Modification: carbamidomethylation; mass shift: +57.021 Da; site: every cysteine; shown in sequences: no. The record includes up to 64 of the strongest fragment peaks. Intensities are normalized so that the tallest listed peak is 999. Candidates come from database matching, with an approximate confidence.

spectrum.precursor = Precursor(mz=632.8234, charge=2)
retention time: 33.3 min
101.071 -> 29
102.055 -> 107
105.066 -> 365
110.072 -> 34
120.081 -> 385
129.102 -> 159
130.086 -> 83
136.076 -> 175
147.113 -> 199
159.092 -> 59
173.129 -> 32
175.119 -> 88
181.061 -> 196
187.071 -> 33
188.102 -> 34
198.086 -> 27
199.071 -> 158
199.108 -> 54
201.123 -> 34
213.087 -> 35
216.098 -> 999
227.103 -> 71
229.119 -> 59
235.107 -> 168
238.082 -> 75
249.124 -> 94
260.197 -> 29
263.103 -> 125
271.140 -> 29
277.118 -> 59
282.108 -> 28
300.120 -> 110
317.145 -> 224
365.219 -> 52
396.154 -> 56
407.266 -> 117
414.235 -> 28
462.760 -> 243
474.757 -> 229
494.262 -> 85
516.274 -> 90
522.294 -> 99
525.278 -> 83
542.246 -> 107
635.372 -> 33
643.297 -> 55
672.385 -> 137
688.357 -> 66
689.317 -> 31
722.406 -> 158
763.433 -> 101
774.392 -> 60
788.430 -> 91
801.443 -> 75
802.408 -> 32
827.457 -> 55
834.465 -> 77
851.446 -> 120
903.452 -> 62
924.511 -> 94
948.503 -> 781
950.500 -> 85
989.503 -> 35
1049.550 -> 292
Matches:
* SQTPESLDFLK [high]
Modifications: none
Formula: C56H89N13O20
Theoretical neutral mass: 1263.6347 Da
Mass error: -1.9 ppm
Bond coverage: 9 of 10
Taxon: Homo sapiens
Measured neutral mass: 1263.632 Da
Stretches of unproven order: S1-Q2
Peak assignments:
216.098  b2
948.503  y8
120.081  Imm-F
1049.550  y9
474.757  y8^2+
317.145  b3
147.113  y1
235.107  internal DF-28
129.102  y1-18
199.071  b2-17
722.406  y6
263.103  internal DF
851.446  y7
407.266  y3
300.120  b3-17
102.055  Imm-E
542.246  internal PESLD
522.294  y4
516.274  y9-18^2+
130.086  y1-17
525.278  y9^2+
227.103  internal PE
229.119  internal LD
199.108  internal TP
188.102  a2
201.123  internal SL
635.372  y5
173.129  internal SL-28
689.317  internal PESLDF
260.197  y2
101.071  Imm-Q
198.086  b2-18

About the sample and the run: Organism of origin: Homo sapiens. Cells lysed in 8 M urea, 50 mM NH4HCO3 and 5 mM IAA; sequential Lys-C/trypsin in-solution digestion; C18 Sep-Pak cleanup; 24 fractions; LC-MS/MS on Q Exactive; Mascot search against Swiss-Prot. Sample conditions: run type: fraction series; strain: Hep3B; material: cells; health: hepatocellular carcinoma; method: Q Exactive, data-dependent LC-MS/MS; fraction: fraction 3. Fragmented using HCD.